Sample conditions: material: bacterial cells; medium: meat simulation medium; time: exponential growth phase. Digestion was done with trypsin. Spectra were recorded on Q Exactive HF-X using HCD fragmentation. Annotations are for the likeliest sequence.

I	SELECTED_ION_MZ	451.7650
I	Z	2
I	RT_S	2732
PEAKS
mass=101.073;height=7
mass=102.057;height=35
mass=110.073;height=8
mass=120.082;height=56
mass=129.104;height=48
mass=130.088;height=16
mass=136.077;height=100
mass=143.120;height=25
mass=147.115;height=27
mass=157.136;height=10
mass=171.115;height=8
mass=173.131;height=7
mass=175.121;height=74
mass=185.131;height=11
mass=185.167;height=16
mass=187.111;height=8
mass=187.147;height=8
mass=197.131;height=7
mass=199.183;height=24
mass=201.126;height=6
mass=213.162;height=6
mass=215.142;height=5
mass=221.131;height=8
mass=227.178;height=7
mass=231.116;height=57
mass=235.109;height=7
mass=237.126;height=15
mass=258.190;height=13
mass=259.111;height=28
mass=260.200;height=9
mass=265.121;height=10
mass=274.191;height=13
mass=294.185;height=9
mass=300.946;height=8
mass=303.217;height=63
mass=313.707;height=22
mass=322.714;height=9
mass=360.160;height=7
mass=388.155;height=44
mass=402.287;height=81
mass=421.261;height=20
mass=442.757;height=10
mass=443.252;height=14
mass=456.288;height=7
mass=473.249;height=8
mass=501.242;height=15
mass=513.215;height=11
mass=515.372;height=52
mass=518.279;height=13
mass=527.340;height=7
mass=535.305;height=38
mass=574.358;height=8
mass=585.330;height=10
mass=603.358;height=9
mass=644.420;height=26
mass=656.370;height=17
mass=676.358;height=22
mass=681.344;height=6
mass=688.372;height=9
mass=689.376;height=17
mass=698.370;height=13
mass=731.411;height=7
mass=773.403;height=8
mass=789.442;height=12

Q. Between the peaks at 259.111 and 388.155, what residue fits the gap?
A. Gap 129.044: glutamate (E), residue mass 129.043.

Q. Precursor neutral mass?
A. Neutral mass: 901.515 Da; formula: (m/z − 1.00728) × 2.

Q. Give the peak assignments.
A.
| m/z | ion |
|---|---|
| 175.121 | y1 |
| 303.217 | y2 |
| 402.287 | y3 |
| 515.372 | y4 |
| 258.190 | y4 2+ |
| 644.420 | y5 |
| 322.714 | y5 2+ |
| 259.111 | b2 |
| 388.155 | b3 |
| 501.242 | b4 |
| 313.707 | y5-H2O 2+ |
| 231.116 | a2 |
| 360.160 | a3 |
| 473.249 | a4 |
| 442.757 | p-H2O 2+ |
| 443.252 | p-NH3 2+ |
| 185.167 | int(LV-CO) |
| 213.162 | int(LV) |
| 101.073 | immonium Q |
| 102.057 | immonium E |
| 120.082 | immonium F |

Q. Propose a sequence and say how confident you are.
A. [-17.0265]-QFELVKR
Assignment confidence: 98%

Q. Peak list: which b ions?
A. b2, b3 and b4.

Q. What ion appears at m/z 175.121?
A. At m/z 175.121 the ion is y1, which denotes the last residue (R), charge 1+.